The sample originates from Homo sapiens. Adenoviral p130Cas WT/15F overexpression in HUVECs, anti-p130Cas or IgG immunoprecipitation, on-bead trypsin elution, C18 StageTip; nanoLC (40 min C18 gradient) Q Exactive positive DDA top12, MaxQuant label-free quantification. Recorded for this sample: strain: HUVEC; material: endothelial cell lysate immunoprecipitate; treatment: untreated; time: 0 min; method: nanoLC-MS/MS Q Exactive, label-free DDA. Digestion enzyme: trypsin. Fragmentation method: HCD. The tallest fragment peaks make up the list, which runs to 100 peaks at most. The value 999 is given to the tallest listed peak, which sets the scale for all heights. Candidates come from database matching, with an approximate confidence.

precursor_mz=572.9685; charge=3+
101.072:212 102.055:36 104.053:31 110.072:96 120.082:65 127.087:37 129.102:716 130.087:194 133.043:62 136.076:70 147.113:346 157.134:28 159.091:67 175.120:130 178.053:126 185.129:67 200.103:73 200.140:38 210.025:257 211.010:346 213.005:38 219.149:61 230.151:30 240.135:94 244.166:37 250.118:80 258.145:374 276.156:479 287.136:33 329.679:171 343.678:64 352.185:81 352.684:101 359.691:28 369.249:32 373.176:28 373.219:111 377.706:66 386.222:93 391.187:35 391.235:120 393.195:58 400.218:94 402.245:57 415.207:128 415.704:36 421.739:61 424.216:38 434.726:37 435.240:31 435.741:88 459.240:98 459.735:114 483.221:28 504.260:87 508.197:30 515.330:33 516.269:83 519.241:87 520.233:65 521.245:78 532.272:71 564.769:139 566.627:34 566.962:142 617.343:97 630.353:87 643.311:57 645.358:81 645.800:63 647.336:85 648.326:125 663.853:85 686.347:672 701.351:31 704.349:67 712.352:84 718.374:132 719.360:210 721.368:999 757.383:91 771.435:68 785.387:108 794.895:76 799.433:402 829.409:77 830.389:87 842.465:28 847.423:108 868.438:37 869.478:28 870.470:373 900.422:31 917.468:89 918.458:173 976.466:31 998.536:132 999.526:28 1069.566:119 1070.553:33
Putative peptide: ASREEILAQAKEN[+0.9840]EK (confidence 99%)
Modified residues: deamidation on N13
Calculated mass: 1715.8690 Da
Share of listed intensity explained: 61%
Backbone bonds with an ion: 10 of 14
Matched peaks: 101.072: Q immonium; 102.055: E immonium; 129.102: y1-18; 130.087: y1-17; 147.113: y1; 157.134: int. LA-28; 185.129: int. LA; 200.103: int. AQ; 200.140: int. AK; 258.145: y2-18; 276.156: y2; 287.136: b5^2+; 343.678: b6^2+; 373.176: y3-18; 391.187: y3; 400.218: b7^2+; 415.207: y7-18^2+; 415.704: y7-17^2+; 424.216: y7^2+; 435.741: b8^2+; 459.735: y8^2+; 516.269: y9^2+; 520.233: y4; 566.962: precursor-18^3+; 648.326: y5; 663.853: b12^2+; 686.347: b6; 701.351: y6-18; 712.352: b13-18^2+; 719.360: y6; 721.368: b13^2+; 771.435: a7; 799.433: b7; 829.409: y7-18; 830.389: y7-17; 847.423: y7; 870.470: b8; 918.458: y8; 998.536: b9; 1069.566: b10